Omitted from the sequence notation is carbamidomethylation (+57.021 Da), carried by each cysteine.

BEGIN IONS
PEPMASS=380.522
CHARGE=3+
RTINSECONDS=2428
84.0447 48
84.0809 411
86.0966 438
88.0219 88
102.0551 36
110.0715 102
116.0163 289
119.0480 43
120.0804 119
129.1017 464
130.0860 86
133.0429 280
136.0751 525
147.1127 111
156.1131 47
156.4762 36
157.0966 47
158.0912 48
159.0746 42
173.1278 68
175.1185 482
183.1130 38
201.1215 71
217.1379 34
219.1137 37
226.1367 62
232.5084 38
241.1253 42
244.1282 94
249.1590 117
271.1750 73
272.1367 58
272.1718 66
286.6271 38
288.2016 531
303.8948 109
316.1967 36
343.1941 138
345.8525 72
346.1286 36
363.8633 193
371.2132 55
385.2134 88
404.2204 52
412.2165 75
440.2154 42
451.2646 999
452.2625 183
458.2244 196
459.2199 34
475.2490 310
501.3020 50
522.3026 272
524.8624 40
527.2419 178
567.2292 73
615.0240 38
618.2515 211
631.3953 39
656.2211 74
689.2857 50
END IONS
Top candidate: KDVDCAYIR (0.50); else KDVDCAYLR (0.50)
Mass alone cannot separate the I and L versions.
Assignments, assuming the first:
84.08: immonium K-NH3
86.10: immonium L/I
133.04: immonium C(cam)
136.08: immonium Y
158.09: y1-NH3
175.12: y1
226.14: y3²⁺
244.13: b2
271.18: y2-NH3
288.20: y2
343.19: b3
440.22: b4-H2O
451.26: y3
458.22: b4
522.30: y4
618.25: b5
689.29: b6

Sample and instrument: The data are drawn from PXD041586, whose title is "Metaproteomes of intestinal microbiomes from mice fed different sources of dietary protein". Recorded for this sample: strain: C57BL/6J; material: feces; treatment: 20% casein protein diet. The protease here was trypsin. Precursors were fragmented using HCD; instrument: Q Exactive HF.